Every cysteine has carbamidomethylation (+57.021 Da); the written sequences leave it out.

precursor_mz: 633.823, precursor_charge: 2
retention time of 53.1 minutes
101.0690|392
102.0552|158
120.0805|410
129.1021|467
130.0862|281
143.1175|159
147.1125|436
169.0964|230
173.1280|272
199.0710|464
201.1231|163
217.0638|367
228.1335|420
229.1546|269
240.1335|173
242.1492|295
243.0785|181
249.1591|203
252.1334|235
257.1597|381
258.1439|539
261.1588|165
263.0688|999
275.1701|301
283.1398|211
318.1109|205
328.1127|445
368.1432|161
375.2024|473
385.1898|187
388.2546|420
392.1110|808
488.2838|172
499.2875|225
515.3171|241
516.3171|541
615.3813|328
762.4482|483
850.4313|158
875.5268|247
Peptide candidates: {"M[+15.9949]DELFVQIQK": 0.99}
Elemental formula: C56H91N13O18S | Share of listed intensity explained: 71% | From protein: Acyl carrier protein (acpP, A0AA87TFZ2) | Residues: 1-10 | Neutral mass: 1265.631 Da | Stretches of unproven order: M1-D2
Matched peaks: 263.07 [b2]; 392.11 [b3]; 516.32 [y4]; 258.14 [y2-NH3]; 762.45 [y6]; 375.20 [internal FVQ]; 129.10 [y1-H2O]; 199.07 [b2-CH4SO]; 328.11 [b3-CH4SO]; 147.11 [y1]; 228.13 [internal VQ]; 388.25 [y3]; 120.08 [immonium F]; 257.16 [y2-H2O]; 615.38 [y5]; 275.17 [y2]; 242.15 [internal QI]; 130.09 [y1-NH3]; 875.53 [y7]; 499.29 [y4-NH3]; 488.28 [internal LFVQ]; 261.16 [internal LF]; 102.06 [immonium E]

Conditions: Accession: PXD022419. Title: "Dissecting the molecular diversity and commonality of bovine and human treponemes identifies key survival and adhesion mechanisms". Sample details: material: cell pellet. Digestion protease: trypsin. These spectra were measured on Q Exactive.